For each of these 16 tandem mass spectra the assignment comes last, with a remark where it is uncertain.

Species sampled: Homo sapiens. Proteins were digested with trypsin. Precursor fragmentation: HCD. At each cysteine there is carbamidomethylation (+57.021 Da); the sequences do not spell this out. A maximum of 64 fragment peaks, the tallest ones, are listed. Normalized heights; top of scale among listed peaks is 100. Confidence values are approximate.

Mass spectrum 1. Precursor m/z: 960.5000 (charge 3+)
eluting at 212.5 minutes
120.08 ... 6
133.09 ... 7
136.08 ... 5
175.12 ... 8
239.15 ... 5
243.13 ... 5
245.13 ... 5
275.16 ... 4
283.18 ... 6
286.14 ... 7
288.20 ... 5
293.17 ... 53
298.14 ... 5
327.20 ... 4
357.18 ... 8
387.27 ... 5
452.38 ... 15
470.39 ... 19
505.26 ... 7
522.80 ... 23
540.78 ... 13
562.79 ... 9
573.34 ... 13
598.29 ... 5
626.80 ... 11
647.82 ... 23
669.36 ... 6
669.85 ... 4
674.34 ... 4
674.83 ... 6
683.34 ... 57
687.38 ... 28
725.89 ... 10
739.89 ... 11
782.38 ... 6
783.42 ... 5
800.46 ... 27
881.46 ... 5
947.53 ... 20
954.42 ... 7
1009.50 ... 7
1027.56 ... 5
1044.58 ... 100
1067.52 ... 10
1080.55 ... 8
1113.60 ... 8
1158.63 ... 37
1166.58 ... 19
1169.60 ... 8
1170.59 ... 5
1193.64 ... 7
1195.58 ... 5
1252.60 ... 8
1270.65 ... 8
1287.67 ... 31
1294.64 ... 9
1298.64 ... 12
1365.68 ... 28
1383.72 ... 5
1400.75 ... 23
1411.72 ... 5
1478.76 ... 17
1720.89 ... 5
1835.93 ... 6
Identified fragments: imm(F) at 120.08, imm(Y) at 136.08, y1+ at 175.12, internal IE at 243.13, internal PF at 245.13, b3+ at 286.14, y2+ at 288.20, internal PAE at 298.14, internal IEN at 357.18, y3+ at 387.27, y9++ at 522.80, y5+ at 573.34, b12++ at 647.82, b13-H2O++ at 674.34, b13-NH3++ at 674.83, b13++ at 683.34, y6+ at 687.38, b14++ at 739.89, y7+ at 800.46, y8+ at 947.53, y9-NH3+ at 1027.56, y9+ at 1044.58, b10+ at 1067.52, y10+ at 1158.63, b11+ at 1166.58, y11-NH3+ at 1270.65, y11+ at 1287.67, b12+ at 1294.64, b13+ at 1365.68, y12-NH3+ at 1383.72, y12+ at 1400.75, b14+ at 1478.76, b16+ at 1720.89
Putative IDs: {"LGDPAEYAHLVQAIIENPFLNGEVIR via the M+1 peak": 0.90}

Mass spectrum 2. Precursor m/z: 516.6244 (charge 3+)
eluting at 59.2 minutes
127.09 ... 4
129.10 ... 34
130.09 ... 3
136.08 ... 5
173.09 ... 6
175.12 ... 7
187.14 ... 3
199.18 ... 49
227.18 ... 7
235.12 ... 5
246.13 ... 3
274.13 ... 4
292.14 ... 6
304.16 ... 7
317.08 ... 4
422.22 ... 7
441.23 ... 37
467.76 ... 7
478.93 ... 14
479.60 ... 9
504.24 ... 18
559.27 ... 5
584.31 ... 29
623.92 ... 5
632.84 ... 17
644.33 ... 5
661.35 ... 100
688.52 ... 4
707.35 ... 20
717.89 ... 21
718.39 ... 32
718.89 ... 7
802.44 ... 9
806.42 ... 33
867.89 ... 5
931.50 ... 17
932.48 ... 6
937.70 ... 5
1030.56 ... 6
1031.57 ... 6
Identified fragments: y1+ at 175.12, a2+ at 199.18, b2+ at 227.18, internal PH at 235.12, internal GPH at 292.14, y2+ at 304.16, y11+++ at 422.22, y12+++ at 441.23, y13+++ at 478.93, y4+ at 504.24, y10++ at 584.31, y11++ at 632.84, y12++ at 661.35, y13++ at 717.89, y13++ M+1 at 718.39, y7+ at 802.44, y8+ at 931.50, y9+ at 1030.56
Putative IDs: {"LLGPHVEGLKAEER": 0.99}

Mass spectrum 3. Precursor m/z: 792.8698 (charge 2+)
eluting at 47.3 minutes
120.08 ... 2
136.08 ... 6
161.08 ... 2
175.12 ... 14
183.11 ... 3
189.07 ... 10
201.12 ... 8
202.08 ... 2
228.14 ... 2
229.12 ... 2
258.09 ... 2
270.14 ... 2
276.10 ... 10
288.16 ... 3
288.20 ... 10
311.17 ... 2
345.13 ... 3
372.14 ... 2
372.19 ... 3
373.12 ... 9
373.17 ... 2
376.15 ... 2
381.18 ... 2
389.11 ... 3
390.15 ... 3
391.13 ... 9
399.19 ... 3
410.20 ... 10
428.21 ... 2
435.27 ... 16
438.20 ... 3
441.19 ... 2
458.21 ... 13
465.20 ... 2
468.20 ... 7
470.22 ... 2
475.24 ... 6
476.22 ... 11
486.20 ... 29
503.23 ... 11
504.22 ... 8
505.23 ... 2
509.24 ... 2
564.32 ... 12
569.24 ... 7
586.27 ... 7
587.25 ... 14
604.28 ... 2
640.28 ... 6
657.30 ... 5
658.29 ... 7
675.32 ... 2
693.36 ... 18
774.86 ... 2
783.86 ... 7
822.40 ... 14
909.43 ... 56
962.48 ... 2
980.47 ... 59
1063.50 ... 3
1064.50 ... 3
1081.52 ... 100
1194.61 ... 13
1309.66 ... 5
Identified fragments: imm(F) at 120.08, a2+ at 161.08, y1+ at 175.12, b2+ at 189.07, internal SN at 202.08, internal NL at 228.14, b3-H2O+ at 258.09, b3+ at 276.10, y2+ at 288.20, b4-H2O+ at 372.14, internal GSNL at 372.19, b4-NH3+ at 373.12, b4+ at 390.15, y3+ at 435.27, a5+ at 475.24, b5-NH3+ at 486.20, b5+ at 503.23, y4+ at 564.32, b6-H2O+ at 586.27, b6-NH3+ at 587.25, b6+ at 604.28, b7-H2O+ at 657.30, b7-NH3+ at 658.29, b7+ at 675.32, y5+ at 693.36, parent-NH3++ at 783.86, y6+ at 822.40, y7+ at 909.43, y8+ at 980.47, y9-H2O+ at 1063.50, y9-NH3+ at 1064.50, y9+ at 1081.52, y10+ at 1194.61
Putative IDs: {"MGSNLTASEEEFLR via the M+1 peak": 0.90}

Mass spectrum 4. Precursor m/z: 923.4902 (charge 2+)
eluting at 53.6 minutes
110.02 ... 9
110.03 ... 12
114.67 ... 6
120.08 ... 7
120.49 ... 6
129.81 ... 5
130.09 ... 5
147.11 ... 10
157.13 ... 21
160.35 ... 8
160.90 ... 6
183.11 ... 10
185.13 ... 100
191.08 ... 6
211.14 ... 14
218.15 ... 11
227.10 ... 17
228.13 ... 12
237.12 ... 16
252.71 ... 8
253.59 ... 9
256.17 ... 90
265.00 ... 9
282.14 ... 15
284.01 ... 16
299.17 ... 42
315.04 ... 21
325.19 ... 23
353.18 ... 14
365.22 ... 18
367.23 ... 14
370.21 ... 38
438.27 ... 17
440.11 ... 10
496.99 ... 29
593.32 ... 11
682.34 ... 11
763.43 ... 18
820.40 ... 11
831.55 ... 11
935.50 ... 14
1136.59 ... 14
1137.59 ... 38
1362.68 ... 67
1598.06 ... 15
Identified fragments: imm(F) at 120.08, y1-NH3+ at 130.09, y1+ at 147.11, a2+ at 157.13, b2+ at 185.13, y2+ at 218.15, internal PE at 227.10, internal LN at 228.13, b3+ at 256.17, internal ALN at 299.17, internal LNP at 325.19, y3+ at 365.22, internal AALN at 370.21, y5+ at 593.32, y7+ at 763.43, y11+ at 1136.59, y11+ M+1 at 1137.59, y13+ at 1362.68
Putative IDs: {"LAALNPESNTAGLDIFAK via the M+1 peak": 0.90}

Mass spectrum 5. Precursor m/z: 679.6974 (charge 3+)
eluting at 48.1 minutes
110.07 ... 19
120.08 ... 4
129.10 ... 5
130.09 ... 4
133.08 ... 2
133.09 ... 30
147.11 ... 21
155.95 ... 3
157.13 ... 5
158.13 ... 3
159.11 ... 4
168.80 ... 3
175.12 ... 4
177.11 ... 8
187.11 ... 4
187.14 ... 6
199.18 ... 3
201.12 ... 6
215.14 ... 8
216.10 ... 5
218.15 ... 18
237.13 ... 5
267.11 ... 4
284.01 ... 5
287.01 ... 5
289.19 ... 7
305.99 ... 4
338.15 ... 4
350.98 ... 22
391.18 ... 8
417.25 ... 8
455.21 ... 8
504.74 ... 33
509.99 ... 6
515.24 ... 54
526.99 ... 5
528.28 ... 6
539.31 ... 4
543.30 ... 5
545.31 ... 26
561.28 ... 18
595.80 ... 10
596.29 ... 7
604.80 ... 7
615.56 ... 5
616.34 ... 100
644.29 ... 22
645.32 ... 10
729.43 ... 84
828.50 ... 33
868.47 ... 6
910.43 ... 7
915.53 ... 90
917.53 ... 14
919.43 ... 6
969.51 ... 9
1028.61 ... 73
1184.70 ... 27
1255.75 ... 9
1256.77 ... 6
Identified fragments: imm(H) at 110.07, y1-H2O+ at 129.10, y1-NH3+ at 130.09, y1+ at 147.11, internal SV-CO at 159.11, internal SV at 187.11, internal TL-CO at 187.14, y2-NH3+ at 201.12, internal TL at 215.14, y2+ at 218.15, internal EH at 267.11, y3+ at 289.19, internal EHA at 338.15, y4+ at 417.25, y5-NH3+ at 528.28, y5+ at 545.31, b12-H2O++ at 596.29, y6+ at 616.34, y7+ at 729.43, y8+ at 828.50, y9+ at 915.53, y19++ at 969.51, y10+ at 1028.61, y12+ at 1184.70, y13+ at 1255.75
Putative IDs: {"[Acetyl]-GTLSDEHAGVISVLAQQAAK": 0.90}

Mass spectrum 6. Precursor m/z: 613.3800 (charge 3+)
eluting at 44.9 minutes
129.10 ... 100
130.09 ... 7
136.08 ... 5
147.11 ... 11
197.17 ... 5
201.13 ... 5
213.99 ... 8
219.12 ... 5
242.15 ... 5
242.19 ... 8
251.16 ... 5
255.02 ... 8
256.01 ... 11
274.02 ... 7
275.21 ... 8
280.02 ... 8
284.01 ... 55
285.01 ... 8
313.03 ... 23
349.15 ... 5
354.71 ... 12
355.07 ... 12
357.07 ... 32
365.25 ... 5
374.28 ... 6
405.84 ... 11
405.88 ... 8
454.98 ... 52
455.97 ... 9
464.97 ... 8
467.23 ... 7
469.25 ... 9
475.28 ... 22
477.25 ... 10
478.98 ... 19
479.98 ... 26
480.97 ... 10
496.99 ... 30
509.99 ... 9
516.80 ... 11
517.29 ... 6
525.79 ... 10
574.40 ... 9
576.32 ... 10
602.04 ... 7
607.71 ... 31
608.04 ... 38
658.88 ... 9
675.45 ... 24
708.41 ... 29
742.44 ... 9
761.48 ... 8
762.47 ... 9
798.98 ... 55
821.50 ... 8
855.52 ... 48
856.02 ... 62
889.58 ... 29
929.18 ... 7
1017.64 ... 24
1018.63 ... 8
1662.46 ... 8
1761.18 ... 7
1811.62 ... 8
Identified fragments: y1-H2O+ at 129.10, y1-NH3+ at 130.09, y1+ at 147.11, b2+ at 242.19, y2+ at 275.21, b6++ at 354.71, y3+ at 374.28, b8++ at 475.28, b9-H2O++ at 516.80, b9-NH3++ at 517.29, y5+ at 574.40, parent-NH3+++ at 607.71, parent-NH3+++ M+1 at 608.04, y6+ at 675.45, b6+ at 708.41, y13++ at 742.44, y14++ at 798.98, b7+ at 821.50, y15++ at 855.52, y15++ M+1 at 856.02, y8+ at 889.58, y9+ at 1017.64
Putative IDs: {"KLLESHIQTITSIVKK": 0.99}

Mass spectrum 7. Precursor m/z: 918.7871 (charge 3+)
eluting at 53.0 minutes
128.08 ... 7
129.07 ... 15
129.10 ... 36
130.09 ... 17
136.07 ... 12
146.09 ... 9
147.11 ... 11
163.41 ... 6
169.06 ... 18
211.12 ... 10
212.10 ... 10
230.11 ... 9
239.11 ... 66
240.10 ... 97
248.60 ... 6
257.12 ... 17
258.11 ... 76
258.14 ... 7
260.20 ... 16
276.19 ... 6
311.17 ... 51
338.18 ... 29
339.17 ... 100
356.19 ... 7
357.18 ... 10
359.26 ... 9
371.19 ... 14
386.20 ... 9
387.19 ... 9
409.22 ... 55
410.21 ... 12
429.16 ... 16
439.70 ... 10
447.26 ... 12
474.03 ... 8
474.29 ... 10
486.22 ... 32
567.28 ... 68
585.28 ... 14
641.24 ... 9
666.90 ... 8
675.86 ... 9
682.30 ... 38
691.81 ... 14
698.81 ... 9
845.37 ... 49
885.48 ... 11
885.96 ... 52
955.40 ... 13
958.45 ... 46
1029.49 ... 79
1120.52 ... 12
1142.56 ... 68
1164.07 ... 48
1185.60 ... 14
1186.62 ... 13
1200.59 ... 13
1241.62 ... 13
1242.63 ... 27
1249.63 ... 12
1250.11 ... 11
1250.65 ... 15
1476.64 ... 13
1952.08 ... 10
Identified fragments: y1-H2O+ at 129.10, y1-NH3+ at 130.09, imm(Y) at 136.07, y1+ at 147.11, internal QE-CO at 230.11, b2-H2O+ at 239.11, b2-NH3+ at 240.10, b2+ at 257.12, internal QE at 258.11, y2-H2O+ at 258.14, b3-H2O+ at 338.18, b3-NH3+ at 339.17, b3+ at 356.19, y3-H2O+ at 386.20, y3-NH3+ at 387.19, b4-H2O+ at 409.22, b4-NH3+ at 410.21, internal PTDD at 429.16, y4+ at 567.28, y5+ at 682.30, b13-NH3++ at 691.81, y6+ at 845.37, y15++ at 885.48, y7+ at 958.45, y8+ at 1029.49, y9+ at 1142.56, y20++ at 1164.07, y10+ at 1241.62, y10+ M+1 at 1242.63
Putative IDs: {"QQVAPTDDETGKELVLALYDYQEK via the M+1 peak": 0.90}

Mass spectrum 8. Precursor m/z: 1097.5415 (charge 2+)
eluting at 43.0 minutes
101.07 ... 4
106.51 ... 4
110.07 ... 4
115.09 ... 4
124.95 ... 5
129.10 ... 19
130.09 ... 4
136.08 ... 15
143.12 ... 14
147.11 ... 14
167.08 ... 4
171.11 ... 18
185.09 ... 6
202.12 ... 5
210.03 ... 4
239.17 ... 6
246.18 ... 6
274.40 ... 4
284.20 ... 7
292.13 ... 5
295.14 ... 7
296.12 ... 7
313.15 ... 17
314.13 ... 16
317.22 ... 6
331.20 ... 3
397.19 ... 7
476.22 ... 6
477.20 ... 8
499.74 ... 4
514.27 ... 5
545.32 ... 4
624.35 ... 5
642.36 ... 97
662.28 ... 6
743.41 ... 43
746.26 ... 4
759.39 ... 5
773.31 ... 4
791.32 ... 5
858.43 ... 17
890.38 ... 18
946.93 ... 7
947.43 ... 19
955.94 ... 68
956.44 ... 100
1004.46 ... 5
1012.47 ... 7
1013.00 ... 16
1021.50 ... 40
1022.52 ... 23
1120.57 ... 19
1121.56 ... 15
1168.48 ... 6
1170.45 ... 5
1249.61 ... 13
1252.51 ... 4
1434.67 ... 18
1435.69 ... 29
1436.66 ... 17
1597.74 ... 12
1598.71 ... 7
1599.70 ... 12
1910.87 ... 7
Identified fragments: imm(Q) at 101.07, y1-H2O+ at 129.10, y1-NH3+ at 130.09, imm(Y) at 136.08, a2+ at 143.12, y1+ at 147.11, internal PS-H2O at 167.08, b2+ at 171.11, internal PS at 185.09, y2+ at 246.18, b3+ at 284.20, internal QY at 292.13, internal PSQ-H2O at 295.14, internal DTP-H2O at 296.12, internal PSQ at 313.15, internal DTP at 314.13, y3+ at 317.22, internal PPMA at 397.19, internal PSQY at 476.22, y5+ at 545.32, y6+ at 642.36, internal PSQYGQ[Deamidated] at 662.28, y7+ at 743.41, b7+ at 759.39, y8+ at 858.43, y17-H2O++ at 946.93, y17-NH3++ at 947.43, y17++ at 955.94, y17++ M+1 at 956.44, y9-NH3+ at 1004.46, y18++ at 1012.47, y9+ at 1021.50, y10+ at 1120.57, y11+ at 1249.61, y13+ at 1435.69, y14+ at 1598.71, y14+ M+1 at 1599.70, y17+ at 1910.87
Putative IDs: {"GLLPSQYGQ[Deamidated]EVYDTPPMAVK": 0.75, "GLLPSQ[Deamidated]YGQEVYDTPPMAVK": 0.25}
Too few site-determining ions to place the modification firmly.

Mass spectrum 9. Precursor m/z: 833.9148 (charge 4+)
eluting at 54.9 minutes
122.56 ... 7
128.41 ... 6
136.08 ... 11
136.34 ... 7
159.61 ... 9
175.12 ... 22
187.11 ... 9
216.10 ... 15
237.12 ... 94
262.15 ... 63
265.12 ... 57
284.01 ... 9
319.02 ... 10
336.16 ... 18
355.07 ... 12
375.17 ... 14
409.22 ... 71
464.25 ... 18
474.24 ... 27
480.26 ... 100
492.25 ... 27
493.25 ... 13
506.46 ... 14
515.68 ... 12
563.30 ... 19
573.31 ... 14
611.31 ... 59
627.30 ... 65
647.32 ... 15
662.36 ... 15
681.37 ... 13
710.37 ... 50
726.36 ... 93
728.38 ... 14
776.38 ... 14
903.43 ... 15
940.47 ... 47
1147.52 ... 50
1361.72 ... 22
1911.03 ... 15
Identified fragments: imm(Y) at 136.08, y1+ at 175.12, internal SQ at 216.10, a2+ at 237.12, y2+ at 262.15, b2+ at 265.12, b3+ at 336.16, b4-H2O+ at 375.17, y3+ at 409.22, a5+ at 464.25, b5-H2O+ at 474.24, y4+ at 480.26, b5+ at 492.25, y5-CH4SO+ at 563.30, b6-H2O+ at 573.31, y5+ at 627.30, internal PPHSID at 647.32, y6-CH4SO+ at 662.36, y6+ at 726.36, y8+ at 940.47, b13+ at 1361.72
Putative IDs: {"TYAGVVNSQLSQLPPHSIDQGAEDVVM[Oxidation]AFSR": 0.90}

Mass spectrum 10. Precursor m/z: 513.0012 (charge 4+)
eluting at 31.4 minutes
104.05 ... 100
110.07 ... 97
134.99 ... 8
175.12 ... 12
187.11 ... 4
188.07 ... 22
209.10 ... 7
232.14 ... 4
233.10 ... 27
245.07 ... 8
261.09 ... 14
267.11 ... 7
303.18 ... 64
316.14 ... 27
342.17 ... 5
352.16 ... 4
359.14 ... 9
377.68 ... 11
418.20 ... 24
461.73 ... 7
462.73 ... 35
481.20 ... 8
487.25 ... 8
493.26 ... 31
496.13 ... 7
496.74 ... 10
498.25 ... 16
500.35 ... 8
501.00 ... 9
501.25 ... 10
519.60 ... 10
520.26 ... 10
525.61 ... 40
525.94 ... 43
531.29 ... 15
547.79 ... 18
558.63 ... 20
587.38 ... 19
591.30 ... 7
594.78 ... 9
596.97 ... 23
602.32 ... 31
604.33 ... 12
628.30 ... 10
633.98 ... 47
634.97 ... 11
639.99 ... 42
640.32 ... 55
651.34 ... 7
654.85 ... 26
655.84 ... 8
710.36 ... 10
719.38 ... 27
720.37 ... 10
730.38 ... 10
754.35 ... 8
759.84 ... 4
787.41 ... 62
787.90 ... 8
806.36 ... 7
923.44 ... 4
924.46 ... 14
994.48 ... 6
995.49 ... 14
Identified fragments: imm(M) at 104.05, imm(H) at 110.07, y1+ at 175.12, internal AH at 209.10, y2+ at 232.14, a2+ at 233.10, internal ED at 245.07, b2+ at 261.09, internal HQ[Deamidated] at 267.11, y3+ at 303.18, internal DVH at 352.16, y4+ at 418.20, y9++ at 462.73, internal EDVH at 481.20, y10++ at 498.25, y15+++ at 525.61, y15+++ M+1 at 525.94, y5+ at 531.29, y11++ at 547.79, y16+++ at 558.63, y17+++ at 596.97, y6+ at 602.32, y12++ at 604.33, y18+++ at 639.99, y18+++ M+1 at 640.32, y13++ at 654.85, y14-H2O++ at 710.36, y14++ at 719.38, y7+ at 730.38, b14++ at 759.84, y8+ at 787.41, y15++ at 787.90, y9+ at 924.46, y10+ at 995.49
Putative IDs: {"MEDVHQ[Deamidated]TLVAHGQALDAGR": 0.99}

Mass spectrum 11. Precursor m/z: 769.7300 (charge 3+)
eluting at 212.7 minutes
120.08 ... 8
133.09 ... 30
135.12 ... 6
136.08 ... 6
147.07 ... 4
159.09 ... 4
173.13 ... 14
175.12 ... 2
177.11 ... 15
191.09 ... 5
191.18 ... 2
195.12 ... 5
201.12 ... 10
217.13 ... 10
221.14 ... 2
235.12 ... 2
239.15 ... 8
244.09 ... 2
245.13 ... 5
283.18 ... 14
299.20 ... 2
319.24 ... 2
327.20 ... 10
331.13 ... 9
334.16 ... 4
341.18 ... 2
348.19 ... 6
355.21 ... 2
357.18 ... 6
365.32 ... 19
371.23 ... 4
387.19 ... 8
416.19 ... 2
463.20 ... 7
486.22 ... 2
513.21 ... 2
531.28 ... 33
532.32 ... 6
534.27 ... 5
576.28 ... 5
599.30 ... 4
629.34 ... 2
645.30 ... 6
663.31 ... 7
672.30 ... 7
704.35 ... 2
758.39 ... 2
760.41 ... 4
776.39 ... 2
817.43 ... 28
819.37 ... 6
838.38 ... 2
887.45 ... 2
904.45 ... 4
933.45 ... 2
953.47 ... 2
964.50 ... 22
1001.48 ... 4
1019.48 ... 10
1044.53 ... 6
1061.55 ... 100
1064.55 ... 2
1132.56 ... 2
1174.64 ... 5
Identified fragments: imm(F) at 120.08, imm(W) at 159.09, a2+ at 173.13, y1+ at 175.12, b2+ at 201.12, internal PF-CO at 217.13, internal QD at 244.09, internal PF at 245.13, internal FW at 334.16, b3+ at 348.19, internal LQD at 357.18, internal PFGN at 416.19, internal FWE at 463.20, internal ELQD at 486.22, y9++ at 531.28, y4+ at 532.32, b4+ at 534.27, internal IFWE at 576.28, y5-NH3+ at 629.34, b5-H2O+ at 645.30, b5+ at 663.31, b6-H2O+ at 758.39, y6+ at 760.41, b6+ at 776.39, y7+ at 817.43, b7+ at 904.45, y8+ at 964.50, b8-H2O+ at 1001.48, b8+ at 1019.48, y9-NH3+ at 1044.53, y9+ at 1061.55, b9+ at 1132.56, y10+ at 1174.64
Putative IDs: {"SIFWELQDIIPFGNNPIFR via the M+1 peak": 0.90}

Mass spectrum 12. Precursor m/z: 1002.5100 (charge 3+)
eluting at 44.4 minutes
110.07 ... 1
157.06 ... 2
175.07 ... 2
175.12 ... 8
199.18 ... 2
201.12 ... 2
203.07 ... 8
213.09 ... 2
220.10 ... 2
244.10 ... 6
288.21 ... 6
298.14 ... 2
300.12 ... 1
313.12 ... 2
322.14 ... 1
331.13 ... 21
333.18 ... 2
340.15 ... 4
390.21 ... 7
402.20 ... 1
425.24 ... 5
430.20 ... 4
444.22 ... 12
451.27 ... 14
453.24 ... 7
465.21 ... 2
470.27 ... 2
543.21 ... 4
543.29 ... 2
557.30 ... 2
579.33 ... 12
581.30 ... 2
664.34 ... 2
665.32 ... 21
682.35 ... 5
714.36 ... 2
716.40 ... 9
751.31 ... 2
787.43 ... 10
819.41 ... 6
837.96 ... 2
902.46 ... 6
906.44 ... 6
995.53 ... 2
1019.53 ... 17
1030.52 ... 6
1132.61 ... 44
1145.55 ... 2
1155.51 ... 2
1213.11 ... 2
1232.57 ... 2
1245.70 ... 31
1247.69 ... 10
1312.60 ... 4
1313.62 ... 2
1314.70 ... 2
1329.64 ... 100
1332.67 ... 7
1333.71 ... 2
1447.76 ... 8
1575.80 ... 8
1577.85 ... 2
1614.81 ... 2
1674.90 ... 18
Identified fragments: imm(H) at 110.07, internal SD-CO at 175.07, y1+ at 175.12, internal SI at 201.12, internal SD at 203.07, internal DQ at 244.10, y2+ at 288.21, internal PSD at 300.12, internal SDQ-H2O at 313.12, internal SDQ at 331.13, b7-H2O++ at 402.20, internal SDQV at 430.20, internal ISDQ at 444.22, y3+ at 451.27, internal PSDQD at 543.21, y4+ at 579.33, y11++ at 665.32, y5+ at 716.40, y6+ at 787.43, y7+ at 902.46, y8+ at 1030.52, y9+ at 1145.55, y10+ at 1232.57, y11-NH3+ at 1312.60, y11+ at 1329.64, y23++ at 1332.67, b14+ at 1577.85
Putative IDs: {"[Acetyl]-TTPLQTHSIIISDQVPSDQDAHQYLR": 0.99}

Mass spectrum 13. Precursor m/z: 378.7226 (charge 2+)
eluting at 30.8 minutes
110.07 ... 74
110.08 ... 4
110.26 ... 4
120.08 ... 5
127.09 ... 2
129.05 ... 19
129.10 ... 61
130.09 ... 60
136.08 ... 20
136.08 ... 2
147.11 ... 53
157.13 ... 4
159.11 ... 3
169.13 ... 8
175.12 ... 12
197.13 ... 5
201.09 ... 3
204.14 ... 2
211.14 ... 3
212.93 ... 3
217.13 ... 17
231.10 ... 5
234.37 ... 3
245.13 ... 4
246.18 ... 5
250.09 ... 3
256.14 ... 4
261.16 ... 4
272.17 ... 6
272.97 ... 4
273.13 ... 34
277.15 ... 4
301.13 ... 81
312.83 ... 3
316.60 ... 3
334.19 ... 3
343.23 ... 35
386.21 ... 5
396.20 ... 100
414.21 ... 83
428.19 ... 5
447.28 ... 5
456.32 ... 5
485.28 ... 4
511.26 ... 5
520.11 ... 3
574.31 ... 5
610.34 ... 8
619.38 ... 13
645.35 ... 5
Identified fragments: imm(H) at 110.07, y1-H2O+ at 129.10, y1-NH3+ at 130.09, imm(Y) at 136.08, y1+ at 147.11, internal PV-CO at 169.13, internal PV at 197.13, internal LP at 211.14, y2+ at 246.18, b4++ at 256.14, a2+ at 273.13, internal YL at 277.15, b2+ at 301.13, y3+ at 343.23, a3+ at 386.21, b3-H2O+ at 396.20, b3+ at 414.21, y4+ at 456.32, b4+ at 511.26, b5+ at 610.34, y5+ at 619.38
Putative IDs: {"HYLPVK": 0.80, "HYIPVK": 0.15}
The sequence fits with Ile and with Leu.

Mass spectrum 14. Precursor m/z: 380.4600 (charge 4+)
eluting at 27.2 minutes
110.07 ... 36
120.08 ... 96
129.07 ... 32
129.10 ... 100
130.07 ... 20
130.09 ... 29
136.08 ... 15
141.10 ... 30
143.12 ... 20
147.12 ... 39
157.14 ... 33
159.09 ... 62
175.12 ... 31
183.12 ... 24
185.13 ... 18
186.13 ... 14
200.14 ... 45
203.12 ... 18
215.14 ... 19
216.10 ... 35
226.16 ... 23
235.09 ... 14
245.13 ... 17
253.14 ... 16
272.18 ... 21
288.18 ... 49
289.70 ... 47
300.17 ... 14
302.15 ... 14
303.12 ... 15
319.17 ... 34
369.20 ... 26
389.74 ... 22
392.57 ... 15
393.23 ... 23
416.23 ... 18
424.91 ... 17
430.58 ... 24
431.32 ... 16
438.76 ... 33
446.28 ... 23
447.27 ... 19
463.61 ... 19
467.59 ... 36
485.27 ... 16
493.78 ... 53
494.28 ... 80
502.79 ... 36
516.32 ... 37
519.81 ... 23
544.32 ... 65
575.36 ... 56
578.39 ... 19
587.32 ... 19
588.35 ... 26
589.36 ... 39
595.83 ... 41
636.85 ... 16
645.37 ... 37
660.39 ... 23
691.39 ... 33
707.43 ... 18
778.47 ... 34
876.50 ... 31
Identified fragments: imm(F) at 120.08, y1-H2O+ at 129.10, y1-NH3+ at 130.09, y1+ at 147.12, imm(W) at 159.09, b2+ at 216.10, y3+ at 319.17, y8++ at 438.76, y4+ at 447.27, y9-H2O++ at 493.78, y9-NH3++ at 494.28, y9++ at 502.79, y5+ at 544.32, y10-NH3++ at 587.32, y10++ at 595.83, y6+ at 691.39, y8+ at 876.50
Putative IDs: {"TNLWQGKFPKGDK": 0.99}

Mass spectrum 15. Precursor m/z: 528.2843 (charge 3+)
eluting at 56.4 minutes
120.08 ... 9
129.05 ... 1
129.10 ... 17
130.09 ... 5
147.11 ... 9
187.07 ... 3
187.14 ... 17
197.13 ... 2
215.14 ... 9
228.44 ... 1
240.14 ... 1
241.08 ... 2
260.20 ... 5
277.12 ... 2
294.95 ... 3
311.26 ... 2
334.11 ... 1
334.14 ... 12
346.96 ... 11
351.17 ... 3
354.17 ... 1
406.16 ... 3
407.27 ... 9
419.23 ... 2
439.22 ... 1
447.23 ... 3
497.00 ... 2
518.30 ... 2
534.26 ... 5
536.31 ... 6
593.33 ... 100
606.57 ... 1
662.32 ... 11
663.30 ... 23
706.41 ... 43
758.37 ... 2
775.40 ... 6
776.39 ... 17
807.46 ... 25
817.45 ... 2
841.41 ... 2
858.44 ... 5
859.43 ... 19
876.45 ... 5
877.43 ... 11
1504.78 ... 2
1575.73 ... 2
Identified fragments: imm(F) at 120.08, y1-H2O+ at 129.10, y1-NH3+ at 130.09, y1+ at 147.11, internal GE at 187.07, internal LT-CO at 187.14, internal LT-H2O at 197.13, internal LT at 215.14, b2-H2O+ at 240.14, y2+ at 260.20, internal Q[Deamidated]F at 277.12, internal GEF at 334.14, internal Q[Deamidated]FE at 406.16, y3+ at 407.27, b7++ at 439.22, internal LGEF at 447.23, y4-H2O+ at 518.30, b4+ at 534.26, y4+ at 536.31, y5+ at 593.33, b5+ at 663.30, y6+ at 706.41, b6-H2O+ at 758.37, b6+ at 776.39, y7+ at 807.46, b7-H2O+ at 859.43, b7+ at 877.43
Putative IDs: {"KQ[Deamidated]FEELTLGEFLK": 0.99}

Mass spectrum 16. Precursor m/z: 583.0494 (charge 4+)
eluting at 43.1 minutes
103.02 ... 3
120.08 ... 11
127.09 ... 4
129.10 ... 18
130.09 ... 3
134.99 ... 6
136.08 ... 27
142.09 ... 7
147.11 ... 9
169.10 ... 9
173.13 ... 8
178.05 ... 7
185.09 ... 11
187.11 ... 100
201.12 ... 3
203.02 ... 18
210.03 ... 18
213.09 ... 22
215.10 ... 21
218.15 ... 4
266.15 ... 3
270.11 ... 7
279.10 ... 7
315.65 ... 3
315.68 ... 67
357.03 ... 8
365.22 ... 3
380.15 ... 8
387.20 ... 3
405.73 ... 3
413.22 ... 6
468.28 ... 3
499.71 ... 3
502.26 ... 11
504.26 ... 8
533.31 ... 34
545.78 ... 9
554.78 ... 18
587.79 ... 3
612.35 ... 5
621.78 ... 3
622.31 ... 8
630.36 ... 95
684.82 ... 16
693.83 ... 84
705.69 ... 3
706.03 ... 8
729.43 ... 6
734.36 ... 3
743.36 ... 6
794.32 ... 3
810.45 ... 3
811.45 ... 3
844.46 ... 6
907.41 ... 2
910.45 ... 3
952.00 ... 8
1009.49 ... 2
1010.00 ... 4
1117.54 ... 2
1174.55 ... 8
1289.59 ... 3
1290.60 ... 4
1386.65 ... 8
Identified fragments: imm(F) at 120.08, y1-H2O+ at 129.10, y1-NH3+ at 130.09, imm(Y) at 136.08, y1+ at 147.11, internal PA at 169.10, internal PD-CO at 185.09, a2+ at 187.11, y2-NH3+ at 201.12, internal PD at 213.09, b2+ at 215.10, y2+ at 218.15, internal PPA at 266.15, internal PDG at 270.11, internal YD at 279.10, y6++ at 315.68, y3+ at 365.22, internal TYD at 380.15, internal PAFA at 387.20, internal PPAF at 413.22, y9++ at 504.26, y5+ at 533.31, y10-H2O++ at 545.78, y10++ at 554.78, y6+ at 630.36, y19+++ at 705.69, y7+ at 729.43, b13-H2O++ at 734.36, b13++ at 743.36, y8+ at 844.46, y17++ at 952.00
Putative IDs: {"DVPDGPLLREETYDVPPAFAK": 0.99}